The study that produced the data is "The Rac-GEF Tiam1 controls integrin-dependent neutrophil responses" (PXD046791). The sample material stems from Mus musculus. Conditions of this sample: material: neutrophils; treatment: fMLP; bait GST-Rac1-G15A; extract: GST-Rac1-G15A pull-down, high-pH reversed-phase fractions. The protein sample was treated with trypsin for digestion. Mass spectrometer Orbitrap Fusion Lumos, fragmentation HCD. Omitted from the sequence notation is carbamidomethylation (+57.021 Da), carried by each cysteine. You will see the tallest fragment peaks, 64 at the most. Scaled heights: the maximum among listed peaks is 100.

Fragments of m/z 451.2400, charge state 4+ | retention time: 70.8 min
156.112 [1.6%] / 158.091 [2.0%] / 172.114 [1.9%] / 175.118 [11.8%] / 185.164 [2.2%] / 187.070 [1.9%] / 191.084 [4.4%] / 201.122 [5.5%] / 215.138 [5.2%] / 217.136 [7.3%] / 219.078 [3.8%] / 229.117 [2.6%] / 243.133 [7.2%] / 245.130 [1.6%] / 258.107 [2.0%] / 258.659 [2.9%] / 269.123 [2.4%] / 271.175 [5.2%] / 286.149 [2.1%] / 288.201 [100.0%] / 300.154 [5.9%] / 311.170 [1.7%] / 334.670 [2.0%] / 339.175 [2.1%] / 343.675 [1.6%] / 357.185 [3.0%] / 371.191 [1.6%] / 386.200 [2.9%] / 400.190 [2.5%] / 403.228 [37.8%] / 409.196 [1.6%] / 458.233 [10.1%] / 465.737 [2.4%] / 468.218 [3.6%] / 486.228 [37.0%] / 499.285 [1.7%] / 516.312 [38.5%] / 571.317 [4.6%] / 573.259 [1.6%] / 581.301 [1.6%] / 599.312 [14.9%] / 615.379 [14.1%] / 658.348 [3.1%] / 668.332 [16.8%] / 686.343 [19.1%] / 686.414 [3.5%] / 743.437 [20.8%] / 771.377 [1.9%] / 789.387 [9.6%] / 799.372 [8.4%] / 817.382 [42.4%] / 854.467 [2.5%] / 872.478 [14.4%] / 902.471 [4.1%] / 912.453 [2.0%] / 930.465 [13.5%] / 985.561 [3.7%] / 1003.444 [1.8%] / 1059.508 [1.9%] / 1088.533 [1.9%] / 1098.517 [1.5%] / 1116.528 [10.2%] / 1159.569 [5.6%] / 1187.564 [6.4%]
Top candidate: ERAEISMLEGAVLDIR
Posterior probability: 99%
Competing matches: -
Calculated mass: 1800.9404 Da
Bonds covered: 14 of 15
Source protein: Glutathione S-transferase class-mu 26 kDa isozyme (P08515)
Stretches of unproven order: E1-R2
Ions assigned: 158.091 is y_1-NH3, 175.118 is y_1, 187.070 is internal-EG, 191.084 is internal-SM-CO, 201.122 is internal-IS, 215.138 is internal-EI-CO, 217.136 is internal-ML-CO, 219.078 is internal-SM, 229.117 is internal-LD, 243.133 is internal-EI, 245.130 is internal-ML, 258.107 is internal-EGA, 258.659 is y_4 2+, 269.123 is b_2-NH3, 271.175 is y_2-NH3, 286.149 is b_2, 288.201 is y_2, 300.154 is internal-LEG, 334.670 is b_6-H2O 2+, 339.175 is b_3-H2O, 343.675 is b_6 2+, 357.185 is b_3, 371.191 is internal-LEGA, 386.200 is y_3-NH3, 400.190 is b_7-H2O 2+, 403.228 is y_3, 409.196 is b_7 2+, 458.233 is a_4, 465.737 is b_8 2+, 468.218 is b_4-H2O, 486.228 is b_4, 499.285 is y_4-NH3, 516.312 is y_4, 571.317 is a_5, 581.301 is b_5-H2O, 599.312 is b_5, 615.379 is y_5, 658.348 is a_6, 668.332 is b_6-H2O, 686.343 is b_6, 686.414 is y_6, 743.437 is y_7, 789.387 is a_7, 799.372 is b_7-H2O, 817.382 is b_7, 854.467 is y_8-H2O, 872.478 is y_8, 902.471 is a_8, 912.453 is b_8-H2O, 930.465 is b_8, 985.561 is y_9, 1059.508 is b_9, 1088.533 is a_10, 1098.517 is b_10-H2O, 1116.528 is b_10, 1159.569 is a_11, 1187.564 is b_11